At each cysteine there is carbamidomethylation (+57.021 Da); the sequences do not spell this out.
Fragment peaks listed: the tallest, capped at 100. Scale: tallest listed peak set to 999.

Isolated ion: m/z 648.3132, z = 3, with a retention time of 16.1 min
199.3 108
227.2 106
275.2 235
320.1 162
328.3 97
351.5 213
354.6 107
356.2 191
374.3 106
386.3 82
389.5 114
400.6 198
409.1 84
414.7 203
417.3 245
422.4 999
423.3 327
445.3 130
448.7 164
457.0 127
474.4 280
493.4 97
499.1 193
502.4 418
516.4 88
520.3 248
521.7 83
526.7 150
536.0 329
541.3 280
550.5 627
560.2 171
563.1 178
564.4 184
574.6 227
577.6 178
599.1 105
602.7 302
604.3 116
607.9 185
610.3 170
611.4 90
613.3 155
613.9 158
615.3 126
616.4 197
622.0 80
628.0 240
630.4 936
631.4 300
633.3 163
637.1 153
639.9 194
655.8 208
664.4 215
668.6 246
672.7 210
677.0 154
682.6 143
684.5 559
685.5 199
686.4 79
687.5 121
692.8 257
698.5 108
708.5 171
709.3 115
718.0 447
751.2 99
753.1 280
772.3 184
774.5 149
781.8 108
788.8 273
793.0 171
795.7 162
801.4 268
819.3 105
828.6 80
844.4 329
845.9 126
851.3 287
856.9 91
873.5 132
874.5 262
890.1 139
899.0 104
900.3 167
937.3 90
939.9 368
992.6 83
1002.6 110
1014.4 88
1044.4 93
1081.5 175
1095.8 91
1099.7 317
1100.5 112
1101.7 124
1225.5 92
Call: NQREGVCPEGSIDSAPVK
Assignment confidence: firm, 99%
Modified residues: only the fixed ones
Share of listed intensity explained: 25%
Bonds covered: 10 of 17
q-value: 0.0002
Stretches of unproven order: N1-Q2, R3-E4, G5-V6, D13-V17
Assigned peaks: 536.0 = b(9)++, 550.5 = y(11)++, 564.4 = b(10)++, 607.9 = b(11)++, 616.4 = y(6), 630.4 = y(12)++, 664.4 = b(12)++, 684.5 = b(6), 685.5 = b(6) isotope, 708.5 = y(14)++, 844.4 = b(7), 851.3 = y(16)++, 873.5 = y(9), 899.0 = b(17)++, 1002.6 = y(10), 1099.7 = y(11), 1100.5 = y(11) isotope

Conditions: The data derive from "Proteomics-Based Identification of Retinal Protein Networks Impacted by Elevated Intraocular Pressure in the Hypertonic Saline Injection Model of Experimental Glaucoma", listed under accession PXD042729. The origin of the sample is Rattus norvegicus. Recorded for this sample: strain: Brown Norway; material: retina; health: ocular hypertension; treatment: hypertonic saline episcleral vein injection; time: 3 weeks after ocular hypertension. The sample was digested using trypsin. The measurements were made on LTQ Orbitrap Velos. Fragment masses are of low resolution, good to about 0.5 m/z.